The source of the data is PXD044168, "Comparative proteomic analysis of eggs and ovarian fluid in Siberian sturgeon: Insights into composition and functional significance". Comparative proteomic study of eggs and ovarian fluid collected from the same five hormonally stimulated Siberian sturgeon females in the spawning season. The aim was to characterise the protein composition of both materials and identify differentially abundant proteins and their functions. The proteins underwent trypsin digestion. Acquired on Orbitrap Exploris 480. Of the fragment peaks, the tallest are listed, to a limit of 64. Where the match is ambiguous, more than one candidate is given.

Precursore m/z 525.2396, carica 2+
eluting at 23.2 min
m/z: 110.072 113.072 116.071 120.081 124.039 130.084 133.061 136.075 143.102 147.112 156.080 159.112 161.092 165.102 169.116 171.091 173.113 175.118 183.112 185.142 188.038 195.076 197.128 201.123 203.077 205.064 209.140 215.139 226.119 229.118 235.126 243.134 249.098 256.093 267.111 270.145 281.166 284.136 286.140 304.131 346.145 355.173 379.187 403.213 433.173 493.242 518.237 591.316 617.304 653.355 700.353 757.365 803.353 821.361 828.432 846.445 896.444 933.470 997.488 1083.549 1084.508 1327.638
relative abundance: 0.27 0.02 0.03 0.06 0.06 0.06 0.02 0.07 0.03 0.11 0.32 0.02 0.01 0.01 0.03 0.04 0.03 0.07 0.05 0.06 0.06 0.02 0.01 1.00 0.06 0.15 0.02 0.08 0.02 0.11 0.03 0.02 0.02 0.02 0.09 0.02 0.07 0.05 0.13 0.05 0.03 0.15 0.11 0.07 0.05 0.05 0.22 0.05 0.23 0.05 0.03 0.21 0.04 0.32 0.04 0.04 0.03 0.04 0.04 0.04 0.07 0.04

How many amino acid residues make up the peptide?
The peptide has 9 residues.

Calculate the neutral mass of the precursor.
With 1.00728 as the proton mass, (m/z − 1.00728) × 2 = 1048.465 Da.

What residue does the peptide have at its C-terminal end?
Histidine (H)

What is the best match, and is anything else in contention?
DIGM(ox)VYAQH
Confidence: very strong
Not ruled out: nothing close

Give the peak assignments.
110.07 [immonium H]; 136.08 [immonium Y]; 201.12 [a2]; 205.06 [GM(ox) internal]; 229.12 [b2]; 267.11 [y2-17]; 284.14 [y2]; 286.14 [b3]; 304.13 [GM(ox)V internal]; 355.17 [y3]; 433.17 [b4]; 493.24 [precursor-64^2]; 518.24 [y4]; 617.30 [y5]; 757.37 [y7-64]; 821.36 [y7]

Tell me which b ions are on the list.
b2, b3 and b4.

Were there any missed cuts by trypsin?
None.